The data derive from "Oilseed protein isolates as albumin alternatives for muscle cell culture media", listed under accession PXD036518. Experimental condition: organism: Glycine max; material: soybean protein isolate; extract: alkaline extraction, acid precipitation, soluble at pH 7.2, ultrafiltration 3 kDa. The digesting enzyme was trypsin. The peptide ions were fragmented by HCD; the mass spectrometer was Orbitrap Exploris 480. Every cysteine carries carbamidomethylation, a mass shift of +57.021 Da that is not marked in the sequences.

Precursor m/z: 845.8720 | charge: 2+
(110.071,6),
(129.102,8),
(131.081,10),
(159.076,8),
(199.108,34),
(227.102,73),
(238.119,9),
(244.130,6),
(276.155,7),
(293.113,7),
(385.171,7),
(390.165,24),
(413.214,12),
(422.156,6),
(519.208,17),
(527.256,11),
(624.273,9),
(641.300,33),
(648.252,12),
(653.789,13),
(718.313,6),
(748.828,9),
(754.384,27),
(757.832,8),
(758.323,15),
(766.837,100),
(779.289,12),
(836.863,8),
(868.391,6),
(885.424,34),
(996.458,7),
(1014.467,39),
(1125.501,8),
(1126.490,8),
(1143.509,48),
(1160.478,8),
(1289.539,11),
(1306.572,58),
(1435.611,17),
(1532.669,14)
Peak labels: 276.155 y2 +EK, 413.214 y3 +H, 527.256 y4 +N, 641.300 y5 +N, 754.384 y6 +I, 885.424 y7 +M, 1014.467 y8 +E, 1143.509 y9 +E, 1306.572 y10 +Y, 653.789 y10^2+, 1435.611 y11 +E, 718.313 y11^2+, 1532.669 y12 +P, 766.837 y12^2+, 159.076 b2 +GT, 385.171 b4 +PE, 129.102 y1-H2O, 624.273 y5-NH3, 868.391 y7-NH3, 996.458 y8-H2O, 1125.501 y9-H2O, 1126.490 y9-NH3, 1289.539 y10-NH3, 757.832 y12-H2O^2+, 758.323 y12-NH3^2+, 238.119 b3-H2O, 131.081 a2, 836.863 p-H2O^2+, 199.108 internal-TP, 227.102 internal-PE, 293.113 internal-EY, 390.165 internal-PEY, 422.156 internal-EYE, 519.208 internal-PEYE, 648.252 internal-PEYEE, 779.289 internal-PEYEEM, 110.071 Imm-H
Proposed sequence: GTPEYEEMINNHEK, secure
Modifications: none
Elemental formula: C71H107N19O27S
Theoretical neutral mass: 1689.7305 Da
Bonds covered: 11 of 13
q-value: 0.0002
Measured neutral mass: 1689.729 Da
Stretches of unproven order: G1-T2, E13-K14